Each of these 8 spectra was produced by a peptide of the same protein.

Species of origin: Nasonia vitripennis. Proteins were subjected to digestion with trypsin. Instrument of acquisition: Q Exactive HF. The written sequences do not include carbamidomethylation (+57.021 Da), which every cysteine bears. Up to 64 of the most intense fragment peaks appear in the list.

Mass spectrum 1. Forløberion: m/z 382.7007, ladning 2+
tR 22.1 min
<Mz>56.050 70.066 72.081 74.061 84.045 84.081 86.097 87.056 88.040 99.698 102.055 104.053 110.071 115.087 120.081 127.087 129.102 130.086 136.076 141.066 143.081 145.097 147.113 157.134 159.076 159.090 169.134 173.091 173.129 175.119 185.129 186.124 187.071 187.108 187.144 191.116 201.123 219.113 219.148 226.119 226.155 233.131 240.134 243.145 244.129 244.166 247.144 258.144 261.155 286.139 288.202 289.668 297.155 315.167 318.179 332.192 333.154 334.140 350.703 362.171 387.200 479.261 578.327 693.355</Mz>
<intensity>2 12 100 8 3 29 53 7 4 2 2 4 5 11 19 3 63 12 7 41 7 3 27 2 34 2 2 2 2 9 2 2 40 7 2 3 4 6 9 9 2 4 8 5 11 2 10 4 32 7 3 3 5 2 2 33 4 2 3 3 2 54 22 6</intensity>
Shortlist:
#1 ADVFANK: confident
Assignments: {"V immonium": 72.081, "K-NH3 immonium": 84.081, "N immonium": 87.056, "D immonium": 88.040, "F immonium": 120.081, "y1-H2O": 129.102, "y1-NH3": 130.086, "y1": 147.113, "a2": 159.076, "b2": 187.071, "internal FA-CO": 191.116, "internal FA": 219.113, "internal VF-CO": 219.148, "y4(2+)": 240.134, "y2-H2O": 243.145, "y2-NH3": 244.129, "internal VF": 247.144, "a3": 258.144, "y2": 261.155, "b3": 286.139, "y5(2+)": 289.668, "y3-NH3": 315.167, "internal VFA": 318.179, "y3": 332.192, "internal FAN": 333.154, "internal DVF": 362.171, "y4": 479.261, "y5": 578.327, "y6": 693.355}

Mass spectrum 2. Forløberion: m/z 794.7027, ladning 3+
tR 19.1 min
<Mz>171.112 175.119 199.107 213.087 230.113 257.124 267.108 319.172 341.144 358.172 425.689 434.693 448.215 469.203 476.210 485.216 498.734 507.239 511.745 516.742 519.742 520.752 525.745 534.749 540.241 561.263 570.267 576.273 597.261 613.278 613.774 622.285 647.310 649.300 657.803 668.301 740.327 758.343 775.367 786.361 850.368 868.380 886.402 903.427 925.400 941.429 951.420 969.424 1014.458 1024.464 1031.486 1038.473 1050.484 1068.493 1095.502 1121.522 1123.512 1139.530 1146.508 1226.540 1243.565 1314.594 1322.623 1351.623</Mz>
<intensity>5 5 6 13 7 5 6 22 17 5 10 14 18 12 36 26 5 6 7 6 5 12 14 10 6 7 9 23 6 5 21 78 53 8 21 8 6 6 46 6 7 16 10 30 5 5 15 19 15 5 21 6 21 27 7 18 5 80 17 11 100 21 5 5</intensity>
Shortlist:
#1 TPTDSHTQTVAPDQQQAQEGSR: confident
Assignments: {"a2": 171.112, "y1": 175.119, "b2": 199.107, "internal PD": 213.087, "internal TQ": 230.113, "internal QQ": 257.124, "y3": 319.172, "internal PDQ": 341.144, "b8-H2O(2+)": 425.689, "b8(2+)": 434.693, "y4": 448.215, "internal PDQQ": 469.203, "b9-H2O(2+)": 476.210, "b9(2+)": 485.216, "y9-H2O(2+)": 507.239, "b10-H2O(2+)": 525.745, "b10(2+)": 534.749, "b11-H2O(2+)": 561.263, "b11(2+)": 570.267, "y5": 576.273, "internal PDQQQ": 597.261, "y11-H2O(2+)": 613.278, "y11-NH3(2+)": 613.774, "y11(2+)": 622.285, "y6": 647.310, "y12(2+)": 657.803, "internal PDQQQA": 668.301, "y7-NH3": 758.343, "y7": 775.367, "b8-H2O": 850.368, "b8": 868.380, "y8-NH3": 886.402, "y8": 903.427, "a9": 941.429, "b9-H2O": 951.420, "b9": 969.424, "y9-NH3": 1014.458, "y9": 1031.486, "b10-H2O": 1050.484, "b10": 1068.493, "b11-H2O": 1121.522, "b11": 1139.530, "y10": 1146.508, "y11-NH3": 1226.540, "y11": 1243.565, "y12": 1314.594}

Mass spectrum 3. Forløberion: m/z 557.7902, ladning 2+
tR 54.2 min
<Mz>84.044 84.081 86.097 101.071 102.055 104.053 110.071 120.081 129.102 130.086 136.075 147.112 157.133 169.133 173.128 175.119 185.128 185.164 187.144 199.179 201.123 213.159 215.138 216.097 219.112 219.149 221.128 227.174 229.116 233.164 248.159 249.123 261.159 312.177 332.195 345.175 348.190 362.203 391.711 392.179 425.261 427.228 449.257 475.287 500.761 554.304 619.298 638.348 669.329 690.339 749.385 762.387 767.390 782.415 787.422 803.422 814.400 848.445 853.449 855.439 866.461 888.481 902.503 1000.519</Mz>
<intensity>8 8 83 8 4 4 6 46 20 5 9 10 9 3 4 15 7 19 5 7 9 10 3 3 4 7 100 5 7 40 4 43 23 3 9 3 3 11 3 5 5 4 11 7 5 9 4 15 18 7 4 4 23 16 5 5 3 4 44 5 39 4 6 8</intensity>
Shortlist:
#1 TFVEYLNTK: confident
Assignments: {"E-H2O immonium": 84.044, "K-NH3 immonium": 84.081, "L/I immonium": 86.097, "E immonium": 102.055, "F immonium": 120.081, "y1-H2O": 129.102, "y1-NH3": 130.086, "Y immonium": 136.075, "y1": 147.112, "internal VE-CO": 201.123, "internal NT": 216.097, "a2": 221.128, "internal VE": 229.116, "y2": 248.159, "b2": 249.123, "y3-NH3": 345.175, "b3": 348.190, "y3": 362.203, "internal VEY": 392.179, "y4": 475.287, "y5": 638.348, "y6-H2O": 749.385, "y6": 767.390, "y7-H2O": 848.445, "y7": 866.461}

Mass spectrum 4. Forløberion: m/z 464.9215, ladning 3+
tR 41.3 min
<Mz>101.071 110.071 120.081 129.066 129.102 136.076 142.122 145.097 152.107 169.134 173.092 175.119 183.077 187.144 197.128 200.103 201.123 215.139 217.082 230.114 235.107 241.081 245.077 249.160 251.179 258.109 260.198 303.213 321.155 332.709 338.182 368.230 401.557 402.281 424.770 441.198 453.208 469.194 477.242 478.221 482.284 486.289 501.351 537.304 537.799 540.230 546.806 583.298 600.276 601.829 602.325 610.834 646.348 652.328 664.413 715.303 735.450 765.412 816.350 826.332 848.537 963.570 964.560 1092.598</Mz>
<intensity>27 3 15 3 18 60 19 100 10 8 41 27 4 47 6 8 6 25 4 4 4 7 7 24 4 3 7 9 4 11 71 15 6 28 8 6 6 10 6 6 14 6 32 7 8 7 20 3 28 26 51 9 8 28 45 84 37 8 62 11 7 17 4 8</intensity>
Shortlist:
#1 TAQEDLAYVVKR: confident
Assignments: {"Q immonium": 101.071, "Y immonium": 136.076, "a2": 145.097, "b2": 173.092, "y1": 175.119, "internal AQ": 200.103, "internal ED-CO": 217.082, "internal QE-CO": 230.114, "internal AY": 235.107, "internal ED": 245.077, "y4(2+)": 251.179, "internal QE": 258.109, "y2": 303.213, "y5(2+)": 332.709, "y6(2+)": 368.230, "y3": 402.281, "y7(2+)": 424.770, "y8(2+)": 482.284, "y4": 501.351, "y9-H2O(2+)": 537.799, "y9(2+)": 546.806, "y10-H2O(2+)": 601.829, "y10-NH3(2+)": 602.325, "y10(2+)": 610.834, "y11(2+)": 646.348, "y5": 664.413, "y6": 735.450, "y7": 848.537, "y8": 963.570, "y9": 1092.598}

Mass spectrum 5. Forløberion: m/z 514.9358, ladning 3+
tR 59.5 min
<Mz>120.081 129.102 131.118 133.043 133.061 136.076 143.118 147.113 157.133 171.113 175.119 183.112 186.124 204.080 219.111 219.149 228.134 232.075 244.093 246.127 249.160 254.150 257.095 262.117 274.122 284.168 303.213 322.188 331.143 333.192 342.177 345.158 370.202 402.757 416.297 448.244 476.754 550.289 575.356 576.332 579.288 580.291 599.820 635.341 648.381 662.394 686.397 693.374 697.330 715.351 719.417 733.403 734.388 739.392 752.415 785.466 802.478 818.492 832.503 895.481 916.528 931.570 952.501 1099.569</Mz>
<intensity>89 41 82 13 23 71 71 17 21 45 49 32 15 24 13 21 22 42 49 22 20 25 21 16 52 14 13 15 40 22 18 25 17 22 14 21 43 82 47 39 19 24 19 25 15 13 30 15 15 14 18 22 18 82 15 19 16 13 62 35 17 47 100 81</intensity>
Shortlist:
#1 LCAVFGGVYCLKR: confident
Assignments: {"F immonium": 120.081, "C(cam) immonium": 133.043, "Y immonium": 136.076, "internal AV-CO": 143.118, "internal AV": 171.113, "y1": 175.119, "internal CA-CO": 204.080, "internal CA": 232.075, "a2": 246.127, "internal FGG": 262.117, "b2": 274.122, "y2": 303.213, "internal CAV": 331.143, "b3": 345.158, "y5(2+)": 370.202, "y3": 416.297, "y7(2+)": 448.244, "y8(2+)": 476.754, "y9(2+)": 550.289, "y4": 576.332, "y10(2+)": 599.820, "y11(2+)": 635.341, "y12(2+)": 715.351, "y5": 739.392, "y7": 895.481, "y8": 952.501, "y9": 1099.569}

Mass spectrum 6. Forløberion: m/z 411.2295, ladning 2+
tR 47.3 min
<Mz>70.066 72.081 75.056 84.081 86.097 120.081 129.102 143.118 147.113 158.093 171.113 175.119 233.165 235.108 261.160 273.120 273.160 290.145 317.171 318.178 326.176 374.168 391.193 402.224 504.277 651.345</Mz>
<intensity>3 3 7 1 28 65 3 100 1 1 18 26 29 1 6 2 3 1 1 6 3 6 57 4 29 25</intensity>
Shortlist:
#1 GIFITDR: confident
Assignments: {"L/I immonium": 86.097, "F immonium": 120.081, "a2": 143.118, "y1-NH3": 158.093, "b2": 171.113, "y1": 175.119, "internal IF-CO": 233.165, "internal IF": 261.160, "y2-NH3": 273.120, "y2": 290.145, "y5-H2O(2+)": 317.171, "b3": 318.178, "y5(2+)": 326.176, "y3-NH3": 374.168, "y3": 391.193, "precursor-H2O(2+)": 402.224, "y4": 504.277, "y5": 651.345}

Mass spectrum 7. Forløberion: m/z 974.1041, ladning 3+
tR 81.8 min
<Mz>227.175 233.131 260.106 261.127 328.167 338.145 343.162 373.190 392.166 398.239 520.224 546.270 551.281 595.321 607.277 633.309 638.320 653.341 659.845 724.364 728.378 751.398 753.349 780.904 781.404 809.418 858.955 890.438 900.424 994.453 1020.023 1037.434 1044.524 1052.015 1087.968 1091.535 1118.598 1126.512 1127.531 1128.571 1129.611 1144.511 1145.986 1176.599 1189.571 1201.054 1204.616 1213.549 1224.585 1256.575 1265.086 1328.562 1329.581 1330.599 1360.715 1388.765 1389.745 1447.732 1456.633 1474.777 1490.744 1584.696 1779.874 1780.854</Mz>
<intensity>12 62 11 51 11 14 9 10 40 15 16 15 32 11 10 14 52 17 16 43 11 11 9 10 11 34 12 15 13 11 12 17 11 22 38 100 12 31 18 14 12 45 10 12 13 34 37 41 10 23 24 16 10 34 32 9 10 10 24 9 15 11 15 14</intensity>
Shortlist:
#1 M[Oxidation]LMQLLTSCLEQGADSPEFDGYRDK: probable
Assignments: {"internal LL": 227.175, "a2": 233.131, "internal MQ": 260.106, "b2": 261.127, "b3-CH4SO": 328.167, "internal LMQ": 373.190, "b3": 392.166, "b4": 520.224, "y10(2+)": 607.277, "b5": 633.309, "y5": 638.320, "b6-H2O": 728.378, "y6": 753.349, "y7": 900.424, "y18(2+)": 1037.434, "y19(2+)": 1087.968, "y9": 1126.512, "y20(2+)": 1144.511, "b10-H2O": 1189.571, "y21(2+)": 1201.054, "y10": 1213.549, "y22-NH3(2+)": 1256.575, "y22(2+)": 1265.086, "y11": 1328.562, "y23(2+)": 1330.599, "y13": 1456.633, "y14": 1584.696}

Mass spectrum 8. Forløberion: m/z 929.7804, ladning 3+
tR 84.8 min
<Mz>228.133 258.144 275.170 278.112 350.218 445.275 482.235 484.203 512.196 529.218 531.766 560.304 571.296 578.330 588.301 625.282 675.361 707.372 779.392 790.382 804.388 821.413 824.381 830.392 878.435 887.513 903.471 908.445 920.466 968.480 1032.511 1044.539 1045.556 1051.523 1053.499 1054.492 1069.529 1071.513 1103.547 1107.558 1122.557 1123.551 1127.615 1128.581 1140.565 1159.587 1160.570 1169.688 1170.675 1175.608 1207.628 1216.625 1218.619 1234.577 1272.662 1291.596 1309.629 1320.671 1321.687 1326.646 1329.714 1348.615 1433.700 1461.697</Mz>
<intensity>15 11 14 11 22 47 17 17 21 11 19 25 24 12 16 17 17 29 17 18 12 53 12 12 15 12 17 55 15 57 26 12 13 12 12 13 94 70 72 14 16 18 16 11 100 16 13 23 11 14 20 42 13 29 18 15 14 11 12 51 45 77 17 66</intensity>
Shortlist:
#1 VLHLDSNEYYGGLWATFNFDGLQK: probable
Assignments: {"internal GGL": 228.133, "y2-NH3": 258.144, "y2": 275.170, "internal YGG": 278.112, "b3": 350.218, "y4": 445.275, "y5": 560.304, "b5": 578.330, "y6": 707.372, "y7-NH3": 804.388, "y7": 821.413, "b8": 908.445, "y8": 968.480, "y9-H2O": 1051.523, "b9-H2O": 1053.499, "b9-NH3": 1054.492, "y9": 1069.529, "b9": 1071.513, "y10-H2O": 1122.557, "y10-H2O 13C": 1123.551, "y10": 1140.565, "b10": 1234.577, "b11": 1291.596, "y11-NH3": 1309.629, "y11": 1326.646, "b12": 1348.615, "a13": 1433.700, "b13": 1461.697}

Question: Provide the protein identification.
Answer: Rab proteins geranylgeranyltransferase component A (100116455, A0A7M7G2A1).

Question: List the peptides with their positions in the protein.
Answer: VLHLDSNEYYGGLWATFNFDGLQK (34-57), ADVFANK (208-214), MLMQLLTSCLEQGADSPEFDGYRDK (223-247), TFVEYLNTK (248-256), LCAVFGGVYCLKR (318-330), GIFITDR (380-386), TAQEDLAYVVKR (439-450), TPTDSHTQTVAPDQQQAQEGSR (464-485).

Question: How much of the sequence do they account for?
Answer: 119 of 597 residues, which is 20%.